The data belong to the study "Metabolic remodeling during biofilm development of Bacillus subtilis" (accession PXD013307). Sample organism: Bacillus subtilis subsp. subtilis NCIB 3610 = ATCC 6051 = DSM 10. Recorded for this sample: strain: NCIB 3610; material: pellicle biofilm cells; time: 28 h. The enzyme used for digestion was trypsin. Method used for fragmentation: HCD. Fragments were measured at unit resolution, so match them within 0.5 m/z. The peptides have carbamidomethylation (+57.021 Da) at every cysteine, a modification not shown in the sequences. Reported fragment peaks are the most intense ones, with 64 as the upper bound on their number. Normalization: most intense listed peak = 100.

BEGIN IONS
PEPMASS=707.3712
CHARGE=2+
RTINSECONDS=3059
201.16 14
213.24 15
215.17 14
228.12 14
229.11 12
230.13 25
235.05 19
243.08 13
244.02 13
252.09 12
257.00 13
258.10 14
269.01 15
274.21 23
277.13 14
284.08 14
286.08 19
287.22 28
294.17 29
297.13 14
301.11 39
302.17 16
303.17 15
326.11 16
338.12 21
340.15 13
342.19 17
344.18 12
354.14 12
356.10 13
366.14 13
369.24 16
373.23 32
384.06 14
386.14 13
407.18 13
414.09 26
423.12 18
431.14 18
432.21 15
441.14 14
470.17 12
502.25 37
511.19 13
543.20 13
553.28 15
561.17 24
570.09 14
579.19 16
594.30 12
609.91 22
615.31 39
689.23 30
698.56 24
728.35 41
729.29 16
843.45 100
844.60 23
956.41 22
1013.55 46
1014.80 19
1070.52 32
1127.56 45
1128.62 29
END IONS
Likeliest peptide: NGDGGGIDLLEVVR
Confidence in the match: 99%
Precursor error: +1.3 ppm; Share of listed intensity explained: 45%; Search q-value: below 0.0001; From protein: NAD-dependent malic enzyme 3 (malS, O34389); Protein positions: 371-384; Organism: Bacillus subtilis; Order not fixed by the main ion series: N1-D3, V13-R14
Labelled peaks:
274.21	y2
373.23	y3
502.25	y4
615.31	y5
728.35	y6
843.45	y7
956.41	y8
1013.55	y9
1070.52	y10
1127.56	y11
344.18	b4
269.01	b3-H2O
326.11	b4-H2O
384.06	b5-NH3
441.14	b6-NH3
553.28	b7-H2O
543.20	a7
698.56	parent-H2O++
729.29	y6 isotope
844.60	y7 isotope
1128.62	y11 isotope